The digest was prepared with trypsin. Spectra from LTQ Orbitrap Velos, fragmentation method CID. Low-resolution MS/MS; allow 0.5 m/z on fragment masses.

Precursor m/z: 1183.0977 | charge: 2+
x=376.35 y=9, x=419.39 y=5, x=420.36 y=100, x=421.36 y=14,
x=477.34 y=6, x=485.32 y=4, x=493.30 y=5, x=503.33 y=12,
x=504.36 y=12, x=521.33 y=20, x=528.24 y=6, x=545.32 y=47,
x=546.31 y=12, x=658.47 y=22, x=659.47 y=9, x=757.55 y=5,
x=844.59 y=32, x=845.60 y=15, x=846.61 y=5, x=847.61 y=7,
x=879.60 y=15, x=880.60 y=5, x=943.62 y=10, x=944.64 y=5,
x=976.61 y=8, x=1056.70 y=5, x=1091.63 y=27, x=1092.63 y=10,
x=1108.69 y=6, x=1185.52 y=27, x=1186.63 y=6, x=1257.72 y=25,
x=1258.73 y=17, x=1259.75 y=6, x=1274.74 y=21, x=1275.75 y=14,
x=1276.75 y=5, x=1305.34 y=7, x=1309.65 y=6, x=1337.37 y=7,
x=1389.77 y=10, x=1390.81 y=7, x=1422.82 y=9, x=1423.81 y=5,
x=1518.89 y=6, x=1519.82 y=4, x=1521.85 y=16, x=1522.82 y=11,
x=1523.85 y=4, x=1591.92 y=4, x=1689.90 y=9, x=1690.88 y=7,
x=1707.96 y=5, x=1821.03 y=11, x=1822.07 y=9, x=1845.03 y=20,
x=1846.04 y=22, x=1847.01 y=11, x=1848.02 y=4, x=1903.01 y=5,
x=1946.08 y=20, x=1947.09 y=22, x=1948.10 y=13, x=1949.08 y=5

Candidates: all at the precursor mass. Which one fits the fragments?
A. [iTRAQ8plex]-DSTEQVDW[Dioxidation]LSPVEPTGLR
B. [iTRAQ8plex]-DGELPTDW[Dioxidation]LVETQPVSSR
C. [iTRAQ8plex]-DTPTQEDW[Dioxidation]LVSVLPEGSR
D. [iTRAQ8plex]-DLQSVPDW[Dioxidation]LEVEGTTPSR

Option C. A count of matched b and y ions gives 3 for A, 8 for B, 21 for C and 8 for D.

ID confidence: 0.90
Matched peaks: 545.32 (y5), 658.47 (y6), 757.55 (y7), 844.59 (y8), 943.62 (y9), 1056.70 (y10), 1274.74 (y11), 1389.77 (y12), 1518.89 (y13), 1845.03 (y16), 1946.08 (y17), 420.36 (b1), 521.33 (b2), 847.61 (b5), 976.61 (b6), 1091.63 (b7), 1309.65 (b8), 1422.82 (b9), 1521.85 (b10), 1707.96 (b12), 1821.03 (b13), 1257.72 (y11-NH3), 503.33 (b2-H2O), 504.36 (b2-NH3), 1591.92 (b11-NH3), 1689.90 (b12-H2O), 493.30 (a2), 421.36 (b1 isotope), 546.31 (y5 isotope), 659.47 (y6 isotope), 845.60 (y8 isotope), 944.64 (y9 isotope), 1092.63 (b7 isotope), 1258.73 (y11-NH3 isotope), 1275.75 (y11 isotope), 1390.81 (y12 isotope), 1423.81 (b9 isotope), 1519.82 (y13 isotope), 1522.82 (b10 isotope), 1822.07 (b13 isotope), 1846.04 (y16 isotope), 1947.09 (y17 isotope)